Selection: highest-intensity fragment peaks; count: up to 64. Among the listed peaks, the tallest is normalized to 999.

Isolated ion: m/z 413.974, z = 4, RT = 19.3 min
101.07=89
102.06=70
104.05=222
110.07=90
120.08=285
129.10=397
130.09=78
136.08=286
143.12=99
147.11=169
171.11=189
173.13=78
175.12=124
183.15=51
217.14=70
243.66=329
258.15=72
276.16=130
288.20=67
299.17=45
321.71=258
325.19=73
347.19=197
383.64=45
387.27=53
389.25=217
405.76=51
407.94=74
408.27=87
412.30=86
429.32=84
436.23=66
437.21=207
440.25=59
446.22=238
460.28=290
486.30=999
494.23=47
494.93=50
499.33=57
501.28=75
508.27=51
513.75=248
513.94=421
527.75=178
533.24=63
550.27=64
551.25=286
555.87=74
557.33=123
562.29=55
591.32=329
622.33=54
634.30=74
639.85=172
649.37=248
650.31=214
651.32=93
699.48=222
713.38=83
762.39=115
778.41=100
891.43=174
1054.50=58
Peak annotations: imm. E (102.06); imm. F (120.08); imm. Y (136.08); a2+ (143.12); b2+ (171.11); y1+ (175.12); y4++ (243.66); y2+ (276.16); y5++ (325.19); y3+ (389.25); y4+ (486.30); y12+++ (494.93); int(TRDK) (501.28); y13+++ (513.94); y10++ (639.85); y5+ (649.37); y11++ (713.38); y6+ (778.41)
Leading candidate: IGGFTRDKEYPLTR (0.99)
Modifications: none
Chemical formula: C74H117N21O22
Share of listed intensity explained: 40%
From protein: DNA topoisomerase (ATP-hydrolyzing) (Amuc_0128, B2ULS8)
Neutral mass: 1651.867 Da
Residues the ladder does not order: T5-K8
Likely also present: KSDYGVMLAEK, charge 3, m/z 414.21; its peaks: y1+ (147.11); y3+ (347.19); y4+ (460.28); b4+ (494.23); b5+ (551.25); y5+ (591.32)

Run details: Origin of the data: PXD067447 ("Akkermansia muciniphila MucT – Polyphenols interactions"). Sample from Akkermansia muciniphila ATCC BAA-835. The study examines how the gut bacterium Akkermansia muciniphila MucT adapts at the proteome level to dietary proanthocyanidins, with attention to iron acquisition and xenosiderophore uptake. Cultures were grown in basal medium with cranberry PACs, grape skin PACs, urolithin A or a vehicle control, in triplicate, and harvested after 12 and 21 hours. Recorded for this sample: strain: MucT (ATCC BAA-835); material: cells; medium: basal medium; treatment: vehicle control; time: 12 h. Digestion: trypsin. The measurements used Orbitrap Exploris 480 as the mass spectrometer and HCD for fragmentation.